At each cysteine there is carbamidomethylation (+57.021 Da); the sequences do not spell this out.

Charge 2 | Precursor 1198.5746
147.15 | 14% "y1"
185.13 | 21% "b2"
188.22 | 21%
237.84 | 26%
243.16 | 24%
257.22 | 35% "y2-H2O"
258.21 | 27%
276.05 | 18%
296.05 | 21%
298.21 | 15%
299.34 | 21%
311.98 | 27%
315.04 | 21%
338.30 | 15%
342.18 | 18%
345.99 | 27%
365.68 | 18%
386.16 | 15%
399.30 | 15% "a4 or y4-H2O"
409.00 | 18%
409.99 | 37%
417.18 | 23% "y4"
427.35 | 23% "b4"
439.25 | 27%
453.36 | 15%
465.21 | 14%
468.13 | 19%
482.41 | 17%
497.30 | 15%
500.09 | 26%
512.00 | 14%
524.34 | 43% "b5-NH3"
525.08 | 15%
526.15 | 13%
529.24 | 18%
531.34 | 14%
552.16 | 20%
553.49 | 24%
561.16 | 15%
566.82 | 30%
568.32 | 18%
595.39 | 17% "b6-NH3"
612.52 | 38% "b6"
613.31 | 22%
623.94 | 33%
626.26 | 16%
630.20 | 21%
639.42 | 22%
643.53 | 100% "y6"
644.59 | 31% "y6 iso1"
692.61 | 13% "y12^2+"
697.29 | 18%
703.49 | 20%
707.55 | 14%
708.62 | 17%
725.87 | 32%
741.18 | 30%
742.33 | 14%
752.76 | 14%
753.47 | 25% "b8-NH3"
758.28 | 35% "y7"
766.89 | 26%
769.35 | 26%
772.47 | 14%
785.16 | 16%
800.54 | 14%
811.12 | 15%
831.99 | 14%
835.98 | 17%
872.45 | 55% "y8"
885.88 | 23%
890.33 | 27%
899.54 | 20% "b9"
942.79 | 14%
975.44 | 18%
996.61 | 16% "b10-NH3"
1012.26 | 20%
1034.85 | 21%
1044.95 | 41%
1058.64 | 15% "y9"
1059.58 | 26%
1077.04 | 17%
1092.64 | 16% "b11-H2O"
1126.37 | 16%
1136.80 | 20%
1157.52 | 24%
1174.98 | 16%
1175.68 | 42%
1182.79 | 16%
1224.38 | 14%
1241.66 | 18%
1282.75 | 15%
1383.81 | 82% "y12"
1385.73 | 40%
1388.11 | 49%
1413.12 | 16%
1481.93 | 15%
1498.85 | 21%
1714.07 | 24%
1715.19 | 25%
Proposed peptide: LAELNAASENPDLWNDPEAAQK
P(correct): 99%
Mods: none; Molecular formula: C103H158N28O38; Matched intensity: 28%; Cleavages seen: 11 of 21

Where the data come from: The sample material stems from Methylorubrum extorquens PA1. Sample conditions: strain: PA1; material: bacterial cells; setting: in planta (Arabidopsis thaliana phyllosphere). Digestion was done with trypsin. MS/MS on Orbitrap Fusion, fragmentation by HCD. MS2 resolution: low (0.5 m/z tolerance).